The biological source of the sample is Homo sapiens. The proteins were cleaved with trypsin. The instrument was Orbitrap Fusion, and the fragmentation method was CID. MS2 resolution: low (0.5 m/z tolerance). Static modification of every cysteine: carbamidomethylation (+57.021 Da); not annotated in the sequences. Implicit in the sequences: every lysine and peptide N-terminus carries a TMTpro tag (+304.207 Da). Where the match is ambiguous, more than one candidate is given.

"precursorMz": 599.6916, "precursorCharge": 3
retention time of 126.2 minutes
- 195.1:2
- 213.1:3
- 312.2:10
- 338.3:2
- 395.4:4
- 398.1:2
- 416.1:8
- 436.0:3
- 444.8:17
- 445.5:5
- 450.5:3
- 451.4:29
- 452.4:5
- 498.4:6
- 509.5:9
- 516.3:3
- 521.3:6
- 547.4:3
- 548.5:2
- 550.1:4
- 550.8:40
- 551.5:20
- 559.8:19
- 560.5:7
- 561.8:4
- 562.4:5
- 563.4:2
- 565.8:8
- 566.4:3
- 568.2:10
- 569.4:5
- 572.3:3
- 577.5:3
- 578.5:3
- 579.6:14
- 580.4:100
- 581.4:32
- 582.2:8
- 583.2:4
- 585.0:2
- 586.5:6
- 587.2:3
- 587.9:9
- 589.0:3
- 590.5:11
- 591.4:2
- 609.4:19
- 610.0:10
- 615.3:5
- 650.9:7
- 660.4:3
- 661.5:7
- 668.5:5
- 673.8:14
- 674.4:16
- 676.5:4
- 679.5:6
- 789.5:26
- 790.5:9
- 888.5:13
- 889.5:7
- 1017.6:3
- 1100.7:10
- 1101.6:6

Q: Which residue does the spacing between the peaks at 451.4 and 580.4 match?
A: The step is 129.0; glutamate (E) has residue mass 129.0 and matches it.

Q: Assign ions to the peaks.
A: y(1) +K at 451.4 | y(2) +E at 580.4 | y(3) +V at 679.5 | b(2) +LE at 547.4 | b(3) +L at 660.4 | b(4) +E at 789.5 | b(5) +V at 888.5 | b(5)++ at 444.8 | b(6) +E at 1017.6 | b(6)++ at 509.5 | b(7)++ +T at 559.8 | b(8)++ +V at 609.4 | b(9)++ +E at 673.8 | y(2)-H2O at 562.4 | y(3)-H2O at 661.5 | b(7)-H2O at 1100.7 | b(7)-H2O++ at 550.8 | y(1) isotope at 452.4 | y(2) isotope at 581.4 | b(4) isotope at 790.5 | b(5) isotope at 889.5 | b(7)-H2O isotope at 1101.6

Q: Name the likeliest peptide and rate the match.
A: LELEVETVEK
Estimated probability: 0.99

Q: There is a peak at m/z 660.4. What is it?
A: Ion: b(3). m/z: 660.4. Corresponds to the first 3 residues (LEL), charge 1+.